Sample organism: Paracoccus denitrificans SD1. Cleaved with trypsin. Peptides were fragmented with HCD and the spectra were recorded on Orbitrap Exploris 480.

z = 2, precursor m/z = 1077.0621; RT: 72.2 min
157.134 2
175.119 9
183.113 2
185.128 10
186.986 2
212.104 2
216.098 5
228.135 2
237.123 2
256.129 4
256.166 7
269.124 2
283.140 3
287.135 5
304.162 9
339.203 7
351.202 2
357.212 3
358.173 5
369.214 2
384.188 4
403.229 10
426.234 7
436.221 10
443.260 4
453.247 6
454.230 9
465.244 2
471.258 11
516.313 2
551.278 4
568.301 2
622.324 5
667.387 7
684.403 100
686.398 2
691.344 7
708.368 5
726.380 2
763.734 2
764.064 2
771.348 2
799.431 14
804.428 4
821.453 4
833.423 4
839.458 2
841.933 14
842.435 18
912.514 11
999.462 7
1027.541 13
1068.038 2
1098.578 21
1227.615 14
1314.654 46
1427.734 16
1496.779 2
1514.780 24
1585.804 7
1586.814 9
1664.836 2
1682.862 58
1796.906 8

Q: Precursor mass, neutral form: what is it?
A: 2152.110 Da, i.e. (m/z − 1.00728) × 2.

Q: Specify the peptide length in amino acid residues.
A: 21 amino acid residues.

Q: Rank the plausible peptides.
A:
1. IAATNPASLSEADLDPALVER: 0.99

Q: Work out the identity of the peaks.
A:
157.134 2 a2
175.119 9 y1
183.113 2 unknown
185.128 10 b2
186.986 2 unknown
212.104 2 internal-NP
216.098 5 internal-TN
228.135 2 unknown
237.123 2 unknown
256.129 4 internal-PAS
256.166 7 b3
269.124 2 unknown
283.140 3 internal-NPA
287.135 5 y2-NH3
304.162 9 y2
339.203 7 b4-H2O
351.202 2 unknown
357.212 3 b4
358.173 5 internal-AATN
369.214 2 internal-PASL
384.188 4 internal-ATNP
403.229 10 y3
426.234 7 unknown
436.221 10 unknown
443.260 4 a5
453.247 6 b5-H2O
454.230 9 b5-NH3
465.244 2 unknown
471.258 11 b5
516.313 2 y4
551.278 4 b6-NH3
568.301 2 unknown
622.324 5 b7-NH3
667.387 7 unknown
684.403 100 y6
686.398 2 unknown
691.344 7 unknown
708.368 5 b8-H2O
726.380 2 b8
763.734 2 unknown
764.064 2 unknown
771.348 2 unknown
799.431 14 y7
804.428 4 unknown
821.453 4 b9-H2O
833.423 4 y16-NH3++
839.458 2 b9
841.933 14 y16++
842.435 18 y16++ isotope
912.514 11 y8
999.462 7 unknown
1027.541 13 y9
1068.038 2 unknown
1098.578 21 y10
1227.615 14 y11
1314.654 46 y12
1427.734 16 y13
1496.779 2 unknown
1514.780 24 y14
1585.804 7 y15
1586.814 9 y15 isotope
1664.836 2 y16-H2O
1682.862 58 y16
1796.906 8 y17

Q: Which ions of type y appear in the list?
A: y1, y2, y3, y4, y6, y7, y8, y9, y10, y11, y12, y13, y14, y15, y16 and y17.

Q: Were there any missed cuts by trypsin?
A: Zero missed sites.